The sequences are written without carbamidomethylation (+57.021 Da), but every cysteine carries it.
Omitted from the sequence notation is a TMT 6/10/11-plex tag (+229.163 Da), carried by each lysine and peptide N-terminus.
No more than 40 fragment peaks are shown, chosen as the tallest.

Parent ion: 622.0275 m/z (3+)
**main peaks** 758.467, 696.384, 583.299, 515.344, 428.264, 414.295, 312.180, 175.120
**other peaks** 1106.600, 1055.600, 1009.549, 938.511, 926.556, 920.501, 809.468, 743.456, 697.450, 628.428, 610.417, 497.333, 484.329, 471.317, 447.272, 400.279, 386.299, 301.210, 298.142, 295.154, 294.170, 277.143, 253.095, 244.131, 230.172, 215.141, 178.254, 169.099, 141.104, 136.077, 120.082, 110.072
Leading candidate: unidentified
Observed mass: 1863.061 Da

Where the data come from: Sampled organism(s): Desulfitobacterium hafniense DCB-2. Sample details: strain: DCB-2; material: cells; extract: OFF-Gel peptide fraction; fraction: 05. Peptides were generated by digestion with trypsin. Run on Orbitrap Fusion Lumos, fragmented with HCD.